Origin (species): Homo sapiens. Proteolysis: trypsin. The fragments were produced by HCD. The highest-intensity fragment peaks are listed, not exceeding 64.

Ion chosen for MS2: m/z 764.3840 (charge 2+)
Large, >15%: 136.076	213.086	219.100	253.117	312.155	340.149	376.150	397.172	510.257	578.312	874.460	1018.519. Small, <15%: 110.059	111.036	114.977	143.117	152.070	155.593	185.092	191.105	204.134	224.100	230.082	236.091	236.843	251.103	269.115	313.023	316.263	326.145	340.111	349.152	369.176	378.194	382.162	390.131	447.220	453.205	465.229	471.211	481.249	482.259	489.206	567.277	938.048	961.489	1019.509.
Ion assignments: 204.13 -> y(2) +GK | 378.19 -> y(4) +SS | 465.23 -> y(5) +S | 578.31 -> y(6) +L | 874.46 -> y(9) +PAQ | 961.49 -> y(10) +S | 481.25 -> y(10)++ | 1018.52 -> y(11) +G | 340.15 -> b(3) +(-17.03)-QDL | 397.17 -> b(4) +G | 510.26 -> b(5) +L | 567.28 -> b(6) +G | 447.22 -> y(5)-H2O | 312.16 -> a(3) | 369.18 -> a(4) | 482.26 -> a(5) | 185.09 -> internal SP
Peptide matches:
#1 (-17.03)-QDLGLGSPAQLSSSGK 0.99
Modifications: cyclisation to pyroglutamate on the N-terminus | Elemental formula: C64H106N18O25 | Mass error: -2.7 ppm | Intensity explained: 50% | Backbone bonds with an ion: 9 of 15 | Neutral mass: 1526.753 Da